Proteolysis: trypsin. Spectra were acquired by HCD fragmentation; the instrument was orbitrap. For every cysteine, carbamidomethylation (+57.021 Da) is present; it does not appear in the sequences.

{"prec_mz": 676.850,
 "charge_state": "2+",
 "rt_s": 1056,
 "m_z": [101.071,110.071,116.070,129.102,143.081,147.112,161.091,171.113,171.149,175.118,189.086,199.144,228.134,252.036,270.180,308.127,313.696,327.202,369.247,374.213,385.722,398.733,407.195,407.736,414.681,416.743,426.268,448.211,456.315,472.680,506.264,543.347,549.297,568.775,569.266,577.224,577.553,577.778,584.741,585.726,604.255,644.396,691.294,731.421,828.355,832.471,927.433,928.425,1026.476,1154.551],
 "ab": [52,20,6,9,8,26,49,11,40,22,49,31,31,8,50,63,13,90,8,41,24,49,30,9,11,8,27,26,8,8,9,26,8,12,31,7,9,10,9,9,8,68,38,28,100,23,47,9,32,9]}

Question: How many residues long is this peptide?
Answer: The peptide is 12 residues long.

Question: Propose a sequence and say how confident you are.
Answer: VVQVVHSDDAQR
Confidence in the match: 0.99

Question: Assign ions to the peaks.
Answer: 828.355 y7, 327.202 b3, 101.071 Imm-Q, 927.433 y8, 374.213 y3, 171.149 a2, 691.294 y6, 199.144 b2, 228.134 VQ internal, 569.266 y10-NH3++, 731.421 b7-H2O, 426.268 b4, 175.118 y1, 110.071 Imm-H, 568.775 y10-H2O++, 414.681 y7++, 577.778 y10++, 1154.551 y10

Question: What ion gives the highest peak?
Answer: The peak at m/z 828.355 is assigned to y7, which represents the last 7 residues (HSDDAQR), charge 1+.